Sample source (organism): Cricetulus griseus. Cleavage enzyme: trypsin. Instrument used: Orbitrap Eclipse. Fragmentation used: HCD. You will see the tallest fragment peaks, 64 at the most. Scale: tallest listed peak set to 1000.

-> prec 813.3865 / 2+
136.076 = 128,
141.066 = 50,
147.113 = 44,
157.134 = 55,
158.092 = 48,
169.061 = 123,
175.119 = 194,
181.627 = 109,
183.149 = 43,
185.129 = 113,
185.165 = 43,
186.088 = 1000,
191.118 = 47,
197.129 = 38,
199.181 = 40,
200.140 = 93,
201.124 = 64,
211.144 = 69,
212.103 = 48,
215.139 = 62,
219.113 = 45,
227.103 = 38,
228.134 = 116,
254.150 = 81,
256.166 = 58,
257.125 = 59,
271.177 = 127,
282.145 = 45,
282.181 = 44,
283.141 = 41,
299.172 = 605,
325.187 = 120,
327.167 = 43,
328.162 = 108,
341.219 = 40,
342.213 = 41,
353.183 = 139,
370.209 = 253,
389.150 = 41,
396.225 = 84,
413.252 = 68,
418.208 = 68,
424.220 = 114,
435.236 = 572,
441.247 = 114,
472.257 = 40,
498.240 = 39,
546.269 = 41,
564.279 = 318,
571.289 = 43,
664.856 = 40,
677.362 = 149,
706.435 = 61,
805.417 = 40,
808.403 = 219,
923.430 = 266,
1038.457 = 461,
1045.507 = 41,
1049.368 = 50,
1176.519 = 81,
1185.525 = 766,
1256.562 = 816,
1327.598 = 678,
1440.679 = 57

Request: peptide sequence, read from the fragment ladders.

With a charge of 2+, the precursor at m/z 813.3865 amounts to 1624.758 Da as a neutral molecule.

y series (read from the C-terminus; start 19.018, water plus a proton):
y1 175.119: +156.101 = R
y3 435.236: +260.117 = a gap, perhaps L/I + M(+15.99), or P + Y
y4 564.279: +129.043 = E
y5 677.362: +113.083 = L/I
y6 808.403: +131.041 = M
y7 923.430: +115.027 = D
y8 1038.457: +115.027 = D
y9 1185.525: +147.068 = F
y10 1256.562: +71.037 = A
y11 1327.598: +71.036 = A
y12 1440.679: +113.081 = L/I
Gap between the last y ion and the whole peptide (MH+): 185.09 = a gap, perhaps A + N, or G + Q

The b-ion series, read from the N-terminus, with a start of 1.007 (one proton):
b2 186.088: +185.081 = a gap, perhaps A + N, or G + Q
b3 299.172: +113.084 = L/I
b4 370.209: +71.037 = A
b5 441.247: +71.038 = A

These steps get as far as <185.081>LAAFDDMLE<260.117>R, leaving the gaps open. Any L could be I.

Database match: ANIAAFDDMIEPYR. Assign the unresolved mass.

185.081 = AN (calculated 185.080)
260.117 = PY (calculated 260.116)
Its calculated mass is 1624.756 Da, and the precursor gives 1624.758.

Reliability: confident
Peak assignments: 186.09 = b2 | 1256.56 = y10 | 1185.53 = y9 | 1327.60 = y11 | 299.17 = b3 | 435.24 = y3 | 1038.46 = y8 | 564.28 = y4 | 923.43 = y7 | 370.21 = b4 | 808.40 = y6 | 175.12 = y1 | 677.36 = y5 | 353.18 = b4-NH3 | 136.08 = Y immonium | 271.18 = a3 | 169.06 = b2-NH3 | 228.13 = internal-NI | 424.22 = b5-NH3 | 441.25 = b5 | 185.13 = internal-IA | 200.14 = internal-NI-CO | 413.25 = a5 | 418.21 = y3-NH3 | 256.17 = internal-IAA | 1440.68 = y12 | 157.13 = internal-IA-CO | 158.09 = a2 | 191.12 = internal-AF-CO | 219.11 = internal-AF | 282.15 = b3-NH3 | 571.29 = b6-NH3 | 546.27 = y4-H2O | 342.21 = a4 | 227.10 = internal-EP